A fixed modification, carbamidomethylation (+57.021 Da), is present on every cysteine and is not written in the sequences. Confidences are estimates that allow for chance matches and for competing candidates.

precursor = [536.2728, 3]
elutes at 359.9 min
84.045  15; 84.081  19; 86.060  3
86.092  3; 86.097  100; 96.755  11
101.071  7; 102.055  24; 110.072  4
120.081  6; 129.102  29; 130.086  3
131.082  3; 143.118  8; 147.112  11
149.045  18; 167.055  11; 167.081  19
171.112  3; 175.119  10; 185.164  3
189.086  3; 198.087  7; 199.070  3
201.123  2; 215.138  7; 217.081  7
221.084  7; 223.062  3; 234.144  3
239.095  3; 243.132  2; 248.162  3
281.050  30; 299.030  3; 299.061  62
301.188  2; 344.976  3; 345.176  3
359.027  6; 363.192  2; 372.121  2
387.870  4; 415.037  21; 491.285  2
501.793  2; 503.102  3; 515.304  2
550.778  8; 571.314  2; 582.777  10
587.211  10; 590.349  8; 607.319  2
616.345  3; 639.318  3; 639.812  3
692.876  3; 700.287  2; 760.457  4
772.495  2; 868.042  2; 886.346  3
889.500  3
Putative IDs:
  QMESEIEGIVKESK | 0.99
Precursor mass error: +2.8 ppm
Share of listed intensity explained: 43%
Backbone bonds with an ion: 8 of 13
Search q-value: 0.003
Source protein: ATP synthase subunit d, mitochondrial (TRIADDRAFT_36784, B3SCZ7)
Measured neutral mass: 1605.797 Da
Marked peaks: imm. E-H2O at 84.05, imm. K-NH3 at 84.08, imm. L/I at 86.10, a1 at 101.07, imm. E at 102.06, y1-H2O at 129.10, y1-NH3 at 130.09, y1 at 147.11, y2 at 234.14, y3-H2O at 345.18, y3 at 363.19, b3-NH3 at 372.12, y4 at 491.29, y9²⁺ at 501.79, b5-H2O at 587.21, y5 at 590.35, y7 at 760.46, y8 at 889.50

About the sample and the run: Taxon: Trichoplax sp. H2. The sample: material: whole animals. Digest: trypsin. Acquisition: HCD on Q Exactive.